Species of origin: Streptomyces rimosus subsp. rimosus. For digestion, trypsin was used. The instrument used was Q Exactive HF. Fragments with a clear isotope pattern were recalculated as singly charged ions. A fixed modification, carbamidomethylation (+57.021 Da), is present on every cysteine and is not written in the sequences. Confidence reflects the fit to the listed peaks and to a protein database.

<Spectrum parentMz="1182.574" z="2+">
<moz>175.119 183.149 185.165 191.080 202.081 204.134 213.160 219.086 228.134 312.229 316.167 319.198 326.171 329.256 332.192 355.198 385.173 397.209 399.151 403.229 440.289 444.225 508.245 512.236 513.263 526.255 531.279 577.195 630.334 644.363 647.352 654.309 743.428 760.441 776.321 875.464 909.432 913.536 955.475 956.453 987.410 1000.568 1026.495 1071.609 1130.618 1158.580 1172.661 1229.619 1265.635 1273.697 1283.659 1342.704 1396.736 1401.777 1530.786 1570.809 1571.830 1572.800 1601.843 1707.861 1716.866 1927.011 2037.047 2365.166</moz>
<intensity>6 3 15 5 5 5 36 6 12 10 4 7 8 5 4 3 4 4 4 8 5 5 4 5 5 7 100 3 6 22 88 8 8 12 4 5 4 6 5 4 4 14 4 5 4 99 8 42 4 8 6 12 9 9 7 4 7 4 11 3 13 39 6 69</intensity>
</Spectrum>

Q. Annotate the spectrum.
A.
204.134  y2 +GK
332.192  y3 +Q
403.229  y4 +A
647.352  y6 +PF
760.441  y7 +I
875.464  y8 +D
1158.580  y11 +PGE
1229.619  y12 +A
1342.704  y13 +L
1570.809  y15 +DL
202.081  b2 +SN
630.334  y6-NH3
577.195  b5-NH3
776.321  b7-H2O
316.167  int. PFA
326.171  int. DIP
399.151  int. PGED
444.225  int. PFAQ
512.236  int. PGEDI

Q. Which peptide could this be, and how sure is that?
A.
* SNYNDTVDLLAPGEDIPFAQGK	99%

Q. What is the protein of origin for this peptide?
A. Thermophilic serine proteinase (SRIMR7_15125, A0ABY3Z4W2), residues 218 to 239.

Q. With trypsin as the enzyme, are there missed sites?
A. No missed cleavages.